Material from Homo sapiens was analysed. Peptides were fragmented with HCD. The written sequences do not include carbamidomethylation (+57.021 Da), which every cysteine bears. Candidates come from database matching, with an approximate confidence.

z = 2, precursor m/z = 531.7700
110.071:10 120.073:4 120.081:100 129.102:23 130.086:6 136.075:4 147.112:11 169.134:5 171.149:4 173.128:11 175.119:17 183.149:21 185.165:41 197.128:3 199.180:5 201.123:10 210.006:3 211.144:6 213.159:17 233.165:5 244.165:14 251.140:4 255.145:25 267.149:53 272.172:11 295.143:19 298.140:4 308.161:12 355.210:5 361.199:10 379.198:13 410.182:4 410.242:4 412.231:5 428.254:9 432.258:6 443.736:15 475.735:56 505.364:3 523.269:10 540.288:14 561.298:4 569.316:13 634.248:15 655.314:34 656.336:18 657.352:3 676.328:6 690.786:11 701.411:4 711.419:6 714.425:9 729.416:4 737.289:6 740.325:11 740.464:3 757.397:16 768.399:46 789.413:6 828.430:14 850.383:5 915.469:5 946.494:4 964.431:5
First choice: FFIDQGHAK
Match confidence: 99%
Next best: none close
Molecular formula: C50H71N13O13 | Theoretical neutral mass: 1061.5294 Da
Peak labels:
110.071 10 immonium H
120.073 4 unknown
120.081 100 immonium F
129.102 23 y1-H2O
130.086 6 y1-NH3
136.075 4 unknown
147.112 11 y1
169.134 5 unknown
171.149 4 unknown
173.128 11 unknown
175.119 17 unknown
183.149 21 unknown
185.165 41 unknown
197.128 3 unknown
199.180 5 unknown
201.123 10 y2-NH3
210.006 3 unknown
211.144 6 unknown
213.159 17 unknown
233.165 5 unknown
244.165 14 unknown
251.140 4 unknown
255.145 25 unknown
267.149 53 a2
272.172 11 unknown
295.143 19 b2
298.140 4 unknown
308.161 12 unknown
355.210 5 y3
361.199 10 unknown
379.198 13 unknown
410.182 4 unknown
410.242 4 unknown
412.231 5 y4
428.254 9 unknown
432.258 6 unknown
443.736 15 unknown
475.735 56 unknown
505.364 3 unknown
523.269 10 unknown
540.288 14 y5
561.298 4 unknown
569.316 13 unknown
634.248 15 unknown
655.314 34 y6
656.336 18 unknown
657.352 3 unknown
676.328 6 unknown
690.786 11 unknown
701.411 4 unknown
711.419 6 unknown
714.425 9 unknown
729.416 4 unknown
737.289 6 unknown
740.325 11 unknown
740.464 3 unknown
757.397 16 unknown
768.399 46 y7
789.413 6 unknown
828.430 14 unknown
850.383 5 unknown
915.469 5 y8
946.494 4 unknown
964.431 5 unknown